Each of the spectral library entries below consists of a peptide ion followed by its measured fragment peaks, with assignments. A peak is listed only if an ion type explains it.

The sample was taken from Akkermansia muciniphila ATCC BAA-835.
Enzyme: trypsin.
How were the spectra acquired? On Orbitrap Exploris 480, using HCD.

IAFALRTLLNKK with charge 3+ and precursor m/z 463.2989
120.08 19 immonium F
129.10 25 y1-18
130.09 6 y1-17
147.11 14 y1
157.13 34 a2
185.13 23 b2
191.12 14 AF-28 internal
219.11 6 AF internal
243.15 5 NK internal
275.21 7 y2
389.25 5 y3
493.33 7 y8^2
502.33 3 y4
520.33 4 y9-17^2
528.85 18 y9^2
593.38 5 y10-18^2
593.87 12 y10-17^2
602.38 95 y10^2
628.89 5 y11-18^2
629.39 10 y11-17^2
637.90 100 y11^2
773.47 4 b7
886.55 8 b8
Chance of being right: 0.99

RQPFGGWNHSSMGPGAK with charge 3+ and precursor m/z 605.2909
110.07 92 immonium H
129.10 89 y1-18
130.09 26 y1-17
147.11 33 y1
159.09 21 immonium W
372.22 16 y4
429.25 22 y5
436.21 26 y9^2
540.76 17 b9^2
584.28 22 b10^2
599.29 32 prec-18^3
599.62 100 prec-17^3
643.33 36 b6
647.32 35 y7
721.82 36 b13^2
734.35 70 y8
798.86 26 b15^2
801.41 19 a7
829.41 27 b7
943.45 75 b8
Chance of being right: 0.99

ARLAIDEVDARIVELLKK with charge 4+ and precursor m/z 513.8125
102.06 23 immonium E
129.10 57 y1-18
130.09 7 y1-17
147.11 16 y1
217.08 7 DE-28 internal
242.19 6 LK internal
245.08 13 DE internal
275.21 16 y2
341.23 9 b3
384.27 11 a4
388.29 8 y3
412.27 91 b4
497.36 13 a5
501.37 8 y4
525.35 39 b5
535.36 47 y9^2
592.87 100 y10^2
605.83 8 b11^2
630.42 9 y5
640.38 56 b6
642.41 46 y11^2
697.92 10 y12-18^2
706.93 28 y12^2
755.44 8 y13-18^2
764.44 41 y13^2
769.42 52 b7
776.43 7 b14^2
Chance of being right: 0.99

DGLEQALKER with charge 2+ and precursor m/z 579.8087
102.05 19 immonium E
175.12 100 y1
286.14 30 b3
432.26 22 y3
437.24 25 y7^2
545.34 29 y4
616.38 64 y5
744.44 73 y6
873.48 74 y7
Chance of being right: 0.99